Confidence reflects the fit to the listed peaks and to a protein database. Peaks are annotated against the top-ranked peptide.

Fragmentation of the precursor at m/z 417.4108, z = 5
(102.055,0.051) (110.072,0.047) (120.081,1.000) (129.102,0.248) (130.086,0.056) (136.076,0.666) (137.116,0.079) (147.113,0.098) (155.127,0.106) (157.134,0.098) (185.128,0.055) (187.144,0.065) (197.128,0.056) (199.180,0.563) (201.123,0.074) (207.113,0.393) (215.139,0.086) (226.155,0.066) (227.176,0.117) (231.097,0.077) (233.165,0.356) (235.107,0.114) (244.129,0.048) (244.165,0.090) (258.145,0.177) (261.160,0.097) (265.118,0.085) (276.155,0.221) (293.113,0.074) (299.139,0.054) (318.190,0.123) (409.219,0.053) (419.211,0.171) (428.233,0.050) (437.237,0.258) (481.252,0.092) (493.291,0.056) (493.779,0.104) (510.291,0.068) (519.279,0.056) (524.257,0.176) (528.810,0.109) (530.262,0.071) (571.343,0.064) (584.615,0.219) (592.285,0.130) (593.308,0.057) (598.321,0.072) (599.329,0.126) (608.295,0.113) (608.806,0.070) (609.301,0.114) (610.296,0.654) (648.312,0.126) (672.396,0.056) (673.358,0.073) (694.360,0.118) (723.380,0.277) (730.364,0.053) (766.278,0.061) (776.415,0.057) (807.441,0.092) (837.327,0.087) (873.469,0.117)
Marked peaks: imm F (120.081); imm Y (136.076); AY-CO internal (207.113); a2 (233.165); y7^2 (437.237); y1-H2O (129.102); y2 (276.155); y14^3 (584.615); y2-H2O (258.145); y7 (873.469); AY internal (235.107); y15^3 (608.295); y8^2 (493.779); y1 (147.113); LA-CO internal (157.134); b2 (261.160); YE-CO internal (265.118); YE internal (293.113); PKEKD internal (598.321); y13^3 (530.262); y10^2 (608.806); PK internal (226.155); y6 (776.415); y1-NH3 (130.086); y4 (519.279); LA internal (185.128); y12^2 (730.364); imm E (102.055); y7-H2O^2 (428.233); DK internal (244.129)
Match: FLAYEDKN(deam)DIPKEKDEK (confidence 99%)
Explained intensity: 54% | Bonds covered: 11 of 16 | Neutral mass: 2082.018 Da | Order not fixed by the main ion series: F1-L2, D6-K7, N8-D9, K12-E13, K14-D15

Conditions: This one is from Homo sapiens. Conditions of this sample: material: prostate tissue, FFPE radical prostatectomy; extract: whole cell protein extract, FASP digest; method: super-SILAC spike-in, SAX fractionation, Q Exactive. Fragmentation = HCD.